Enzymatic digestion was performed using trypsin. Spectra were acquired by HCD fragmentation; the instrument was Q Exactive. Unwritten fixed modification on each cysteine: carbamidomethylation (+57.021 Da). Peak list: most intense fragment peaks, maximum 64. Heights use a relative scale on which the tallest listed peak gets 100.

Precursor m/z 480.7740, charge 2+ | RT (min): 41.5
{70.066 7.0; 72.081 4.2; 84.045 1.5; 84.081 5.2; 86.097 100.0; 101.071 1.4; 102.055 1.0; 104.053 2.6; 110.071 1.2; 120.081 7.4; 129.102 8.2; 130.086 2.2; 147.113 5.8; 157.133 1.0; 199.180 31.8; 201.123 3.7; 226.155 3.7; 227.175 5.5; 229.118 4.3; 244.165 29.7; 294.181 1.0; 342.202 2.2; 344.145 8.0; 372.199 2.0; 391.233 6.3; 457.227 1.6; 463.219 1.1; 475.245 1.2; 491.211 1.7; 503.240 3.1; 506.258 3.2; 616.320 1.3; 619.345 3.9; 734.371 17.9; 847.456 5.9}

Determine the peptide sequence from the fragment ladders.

Precursor m/z 480.7740, charge 2+, neutral mass 959.533 Da.

Reading the y ions from the C-terminus, with water plus a proton (19.018) as the start:
y1 147.113: +128.095 = K
y2 244.165: +97.052 = P
y3 391.233: +147.068 = F
y4 506.258: +115.025 = D
y5 619.345: +113.087 = L/I
y6 734.371: +115.026 = D
y7 847.456: +113.085 = L/I
From the last y ion up to MH+: 113.08 = L/I

b series, N-terminal end first, starting from the mass of a proton (1.007):
b2 227.175: +226.168 = possibly L/I + L/I
b3 342.202: +115.027 = D

We match the spectrum to LLDIDFPK, calculated mass 959.533 Da. The ladders do not distinguish L from I.

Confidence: 0.99
Peak labels:
70.07 immonium P
84.08 immonium K-NH3
86.10 immonium L/I
120.08 immonium F
129.10 y(1)-H2O
130.09 y(1)-NH3
147.11 y(1)
199.18 a(2)
201.12 internal-LD-CO
226.16 y(2)-H2O
227.18 b(2)
229.12 internal-LD
244.17 y(2)
342.20 b(3)
344.15 internal-DID
391.23 y(3)
457.23 internal-LDID
491.21 internal-DIDF
506.26 y(4)
619.35 y(5)
734.37 y(6)
847.46 y(7)